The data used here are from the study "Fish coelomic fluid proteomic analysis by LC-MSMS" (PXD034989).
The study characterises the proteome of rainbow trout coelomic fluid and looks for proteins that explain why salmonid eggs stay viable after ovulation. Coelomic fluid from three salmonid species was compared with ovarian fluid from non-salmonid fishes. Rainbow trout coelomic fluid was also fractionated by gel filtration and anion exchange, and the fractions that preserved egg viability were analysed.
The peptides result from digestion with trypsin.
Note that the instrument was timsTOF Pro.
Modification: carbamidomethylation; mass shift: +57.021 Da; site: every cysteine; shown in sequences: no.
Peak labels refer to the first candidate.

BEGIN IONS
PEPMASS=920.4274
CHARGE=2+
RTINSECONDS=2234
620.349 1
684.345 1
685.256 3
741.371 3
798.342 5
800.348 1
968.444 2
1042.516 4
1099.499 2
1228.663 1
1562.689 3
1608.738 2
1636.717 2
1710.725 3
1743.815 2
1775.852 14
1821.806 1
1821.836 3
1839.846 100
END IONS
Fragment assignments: y6-CH4SO 620.35 | y6 684.35 | b6 685.26 | y7 741.37 | b7 798.34 | b9 968.44 | y10 1042.52 | b10 1099.50 | y12-CH4SO 1228.66 | b15 1636.72 | parent 1839.85
First choice: SAEMEHLGIMGPM[Oxidation]VHGK - 90%
Monoisotopic mass: 1838.8477 Da; Precursor mass error: -4.1 ppm; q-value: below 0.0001; From protein: ferroxidase (cp, A0A6P6J1W4); Neutral mass: 1838.840 Da